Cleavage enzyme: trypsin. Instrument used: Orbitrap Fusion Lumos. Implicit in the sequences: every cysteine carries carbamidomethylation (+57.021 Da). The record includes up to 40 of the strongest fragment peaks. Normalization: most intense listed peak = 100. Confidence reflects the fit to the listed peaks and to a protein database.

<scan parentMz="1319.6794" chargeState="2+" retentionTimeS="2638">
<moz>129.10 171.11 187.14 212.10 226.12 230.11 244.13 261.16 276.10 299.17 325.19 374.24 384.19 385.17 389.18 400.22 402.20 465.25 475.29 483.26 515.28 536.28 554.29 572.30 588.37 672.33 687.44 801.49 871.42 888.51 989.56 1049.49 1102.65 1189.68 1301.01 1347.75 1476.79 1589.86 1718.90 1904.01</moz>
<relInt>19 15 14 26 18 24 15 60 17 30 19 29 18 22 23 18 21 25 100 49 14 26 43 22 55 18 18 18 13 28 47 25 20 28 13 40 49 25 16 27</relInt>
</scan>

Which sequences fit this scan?
AVQTTAYGQEIEGTSITSNVITLNK
Probability correct: 99%

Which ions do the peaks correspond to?
* 129.10 = y1-H2O+
* 171.11 = b2+
* 212.10 = internal QT-H2O
* 230.11 = internal QT
* 244.13 = y2-NH3+
* 261.16 = y2+
* 299.17 = b3+
* 374.24 = y3+
* 400.22 = b4+
* 402.20 = internal QTTA
* 475.29 = y4+
* 483.26 = b5-H2O+
* 554.29 = b6-H2O+
* 572.30 = b6+
* 588.37 = y5+
* 687.44 = y6+
* 801.49 = y7+
* 888.51 = y8+
* 989.56 = y9+
* 1049.49 = b10+
* 1102.65 = y10+
* 1189.68 = y11+
* 1347.75 = y13+
* 1476.79 = y14+
* 1589.86 = y15+
* 1718.90 = y16+
* 1904.01 = y18+

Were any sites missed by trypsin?
None were missed.